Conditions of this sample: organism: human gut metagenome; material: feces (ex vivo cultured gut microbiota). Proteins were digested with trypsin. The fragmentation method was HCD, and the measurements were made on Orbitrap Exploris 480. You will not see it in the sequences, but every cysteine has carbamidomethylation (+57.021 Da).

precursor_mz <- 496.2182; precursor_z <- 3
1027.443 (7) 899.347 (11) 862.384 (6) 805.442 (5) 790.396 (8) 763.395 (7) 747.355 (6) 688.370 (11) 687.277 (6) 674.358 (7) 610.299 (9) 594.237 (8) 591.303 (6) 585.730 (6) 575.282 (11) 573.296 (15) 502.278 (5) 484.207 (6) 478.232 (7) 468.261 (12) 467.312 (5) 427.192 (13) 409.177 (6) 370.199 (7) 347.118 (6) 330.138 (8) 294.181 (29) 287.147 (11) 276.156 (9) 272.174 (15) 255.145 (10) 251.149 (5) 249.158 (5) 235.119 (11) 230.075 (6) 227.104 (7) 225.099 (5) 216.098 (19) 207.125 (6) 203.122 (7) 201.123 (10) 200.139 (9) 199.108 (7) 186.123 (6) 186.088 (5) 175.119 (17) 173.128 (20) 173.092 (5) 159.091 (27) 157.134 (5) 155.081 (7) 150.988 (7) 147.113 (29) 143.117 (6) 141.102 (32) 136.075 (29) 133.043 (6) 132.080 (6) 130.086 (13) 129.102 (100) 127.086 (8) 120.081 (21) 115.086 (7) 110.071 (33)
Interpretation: IWCKDDQNPHSS
Confidence in the match: strong
PTMs: only the fixed ones | Bonds covered: 6 of 11 | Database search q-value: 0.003 | Specificity: one end was not made by the enzyme | Stretches of unproven order: D5-N8, H10-S12
Interpreted peaks: y3 330.138, y4 427.192, y8 899.347, y9 1027.443, y10(2+) 594.237, y11(2+) 687.277, y4-H2O 409.177, y10-NH3(2+) 585.730, a2 272.174, immonium H 110.071, immonium C(cam) 133.043, immonium W 159.091